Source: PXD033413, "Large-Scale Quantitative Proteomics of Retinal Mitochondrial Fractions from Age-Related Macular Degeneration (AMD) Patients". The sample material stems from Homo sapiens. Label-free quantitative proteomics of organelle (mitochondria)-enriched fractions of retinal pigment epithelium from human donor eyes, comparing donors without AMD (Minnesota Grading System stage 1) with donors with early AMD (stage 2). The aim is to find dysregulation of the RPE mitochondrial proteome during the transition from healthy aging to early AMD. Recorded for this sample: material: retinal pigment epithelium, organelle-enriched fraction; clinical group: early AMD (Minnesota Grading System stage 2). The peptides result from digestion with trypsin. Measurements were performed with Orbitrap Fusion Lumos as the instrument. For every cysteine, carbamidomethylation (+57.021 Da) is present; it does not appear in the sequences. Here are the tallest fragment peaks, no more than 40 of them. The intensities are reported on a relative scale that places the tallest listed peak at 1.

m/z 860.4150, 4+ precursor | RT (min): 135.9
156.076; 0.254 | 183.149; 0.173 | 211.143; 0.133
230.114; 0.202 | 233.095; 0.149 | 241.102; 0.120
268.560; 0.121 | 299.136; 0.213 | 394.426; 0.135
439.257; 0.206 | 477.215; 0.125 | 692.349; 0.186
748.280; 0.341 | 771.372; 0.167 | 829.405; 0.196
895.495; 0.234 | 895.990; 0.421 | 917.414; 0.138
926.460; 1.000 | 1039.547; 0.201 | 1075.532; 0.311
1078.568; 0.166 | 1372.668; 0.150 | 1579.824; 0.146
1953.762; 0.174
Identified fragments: 926.460 y8, 895.990 y16++ iso1, 748.280 b7, 156.076 y1, 895.495 y16++, 439.257 int. DPLL, 230.114 int. TQ, 1039.547 y9, 829.405 y7, 692.349 y6, 183.149 int. PL-CO, 233.095 a2, 1579.824 y14, 211.143 int. PL
Hits:
1. MEDGSLDITQSIEDDPLLDAQLLPHHSLQAH [0.90]
Calculated mass: 3437.6409 Da
Error: -2.9 ppm
Intensity explained: 68%
Backbone bonds with an ion: 8 of 30
Organism: Homo sapiens
Cleavage: one end was not made by the enzyme